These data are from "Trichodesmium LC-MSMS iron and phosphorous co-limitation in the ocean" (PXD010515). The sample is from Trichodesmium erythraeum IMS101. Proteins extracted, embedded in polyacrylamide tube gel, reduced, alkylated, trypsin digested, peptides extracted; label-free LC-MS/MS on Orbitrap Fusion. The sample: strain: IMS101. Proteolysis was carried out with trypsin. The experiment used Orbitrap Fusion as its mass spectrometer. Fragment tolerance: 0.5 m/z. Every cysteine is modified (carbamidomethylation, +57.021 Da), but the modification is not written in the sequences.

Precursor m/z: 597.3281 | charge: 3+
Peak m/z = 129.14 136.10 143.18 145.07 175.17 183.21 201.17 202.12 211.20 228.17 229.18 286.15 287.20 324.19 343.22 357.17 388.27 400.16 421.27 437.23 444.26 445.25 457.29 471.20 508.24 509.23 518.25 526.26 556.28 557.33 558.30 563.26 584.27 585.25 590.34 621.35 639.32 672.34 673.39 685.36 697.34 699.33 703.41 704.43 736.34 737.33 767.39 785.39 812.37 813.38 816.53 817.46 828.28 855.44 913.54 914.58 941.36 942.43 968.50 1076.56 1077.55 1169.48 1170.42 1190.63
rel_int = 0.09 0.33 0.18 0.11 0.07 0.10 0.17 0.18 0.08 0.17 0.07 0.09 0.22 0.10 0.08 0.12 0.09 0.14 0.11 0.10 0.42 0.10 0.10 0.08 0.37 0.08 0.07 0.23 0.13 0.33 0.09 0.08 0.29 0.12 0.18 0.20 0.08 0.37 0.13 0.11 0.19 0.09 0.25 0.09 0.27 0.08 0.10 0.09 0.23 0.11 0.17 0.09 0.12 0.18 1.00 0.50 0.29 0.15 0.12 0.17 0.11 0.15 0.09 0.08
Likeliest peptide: SGGIGDLNYPLLSDIKK [99%]
Elemental formula: C80H132N20O26
Calculated monoisotopic mass: 1788.9622 Da
Explained intensity: 37%
Bonds covered: 9 of 16
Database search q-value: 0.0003
From protein: thioredoxin-dependent peroxiredoxin (Tery_0235, Q119V1)
Residues: 93-109
Order taken from the database: S1-G2, I4-L7, S13-D14, I15-K17
Assigned peaks:
y8 913.54
y8 iso1 914.58
imm Y 136.10
y6 703.41
a4 287.20
b8-17 697.34
y5 590.34
b3 202.12
y9 1076.56
y7 816.53
y6-18 685.36
b2 145.07
y9 iso1 1077.55
y8^2 457.29
y6 iso1 704.43
y7 iso1 817.46
y3 388.27
y10 1190.63
y6-18^2 343.22